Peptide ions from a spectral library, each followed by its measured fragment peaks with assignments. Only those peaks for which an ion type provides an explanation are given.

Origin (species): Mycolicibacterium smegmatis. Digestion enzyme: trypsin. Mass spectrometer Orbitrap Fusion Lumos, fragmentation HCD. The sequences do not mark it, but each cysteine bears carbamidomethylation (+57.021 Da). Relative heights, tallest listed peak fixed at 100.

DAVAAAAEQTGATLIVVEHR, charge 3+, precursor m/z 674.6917
159.075 32 a2
187.071 84 b2
258.107 33 int(EQ)
286.138 100 b3
312.177 37 y2
329.144 54 int(AEQ)
357.176 37 b4
540.286 39 y4
639.355 84 y5
717.889 30 y13-H2O++
752.439 63 y6
762.409 87 y14++
797.926 77 y15++
824.929 29 y16-NH3++
865.520 39 y7
868.964 54 y17++
869.466 67 y17++ isotope
966.567 75 y8
1094.628 78 y10
1195.677 75 y11
1323.725 40 y12
Confidence in the match: high, 99%

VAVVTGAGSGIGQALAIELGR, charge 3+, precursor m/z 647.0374
171.112 26 b2
186.086 13 int(GQ)
232.139 13 y2
270.180 44 b3
345.222 17 y3
369.247 16 b4
371.228 11 int(AVVT)
452.286 10 b5-H2O
470.293 14 b5
474.266 50 y4
587.348 73 y5
658.385 100 y6
771.467 66 y7
842.505 27 y8
1027.579 38 y10
Confidence in the match: high, 99%